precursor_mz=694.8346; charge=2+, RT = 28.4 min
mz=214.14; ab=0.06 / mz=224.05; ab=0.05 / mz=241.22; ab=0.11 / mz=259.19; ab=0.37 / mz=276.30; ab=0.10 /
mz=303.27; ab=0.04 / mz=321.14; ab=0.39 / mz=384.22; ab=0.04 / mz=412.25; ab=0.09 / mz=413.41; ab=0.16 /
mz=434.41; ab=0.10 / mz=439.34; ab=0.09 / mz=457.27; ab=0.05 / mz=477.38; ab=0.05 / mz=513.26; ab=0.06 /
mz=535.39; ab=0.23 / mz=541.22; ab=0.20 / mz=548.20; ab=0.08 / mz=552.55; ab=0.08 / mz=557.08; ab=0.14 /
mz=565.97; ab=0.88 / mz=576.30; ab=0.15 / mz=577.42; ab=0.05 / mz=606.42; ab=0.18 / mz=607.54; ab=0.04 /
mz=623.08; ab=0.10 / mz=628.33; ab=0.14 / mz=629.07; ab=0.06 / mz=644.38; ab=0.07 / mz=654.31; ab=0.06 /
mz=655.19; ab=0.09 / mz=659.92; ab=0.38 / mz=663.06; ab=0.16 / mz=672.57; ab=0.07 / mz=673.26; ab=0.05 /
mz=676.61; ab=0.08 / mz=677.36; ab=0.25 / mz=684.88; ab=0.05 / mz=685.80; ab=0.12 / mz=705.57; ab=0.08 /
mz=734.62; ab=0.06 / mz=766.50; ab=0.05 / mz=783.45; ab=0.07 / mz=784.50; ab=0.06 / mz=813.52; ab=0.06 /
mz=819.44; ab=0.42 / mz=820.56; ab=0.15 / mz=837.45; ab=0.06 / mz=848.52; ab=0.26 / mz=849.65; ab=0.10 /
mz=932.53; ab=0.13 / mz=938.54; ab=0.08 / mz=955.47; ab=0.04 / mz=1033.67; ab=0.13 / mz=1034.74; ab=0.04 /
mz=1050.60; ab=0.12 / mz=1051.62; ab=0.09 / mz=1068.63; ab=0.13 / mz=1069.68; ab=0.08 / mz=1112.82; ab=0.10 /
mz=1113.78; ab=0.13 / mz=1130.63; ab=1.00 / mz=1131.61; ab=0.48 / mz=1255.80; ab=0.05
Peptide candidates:
  (cam)-SNPTLNEYHTR | more likely than not, 75%
Fragment assignments: 1130.63 = y9 | 565.97 = y9^2 | 1131.61 = y9 iso1 | 819.44 = y6 | 259.19 = b2 | 413.41 = y3 | 576.30 = y4 | 820.56 = y6 iso1 | 932.53 = y7 | 1033.67 = y8 | 685.80 = prec-H2O^2 | 241.22 = b2-H2O | 623.08 = y10^2 | 276.30 = y2 | 439.34 = b4-H2O | 813.52 = b7 | 577.42 = y4 iso1 | 457.27 = b4 | 1034.74 = y8 iso1

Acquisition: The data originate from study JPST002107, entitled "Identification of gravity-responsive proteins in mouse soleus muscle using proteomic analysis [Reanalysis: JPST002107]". The biological source of the sample is Mus musculus. The sample: strain: C57BL/6J; material: soleus muscle; treatment: spaceflight. The protease used was trypsin. Measurements were performed with LTQ Orbitrap Elite as the instrument. Fragment m/z values are accurate only to about 0.5.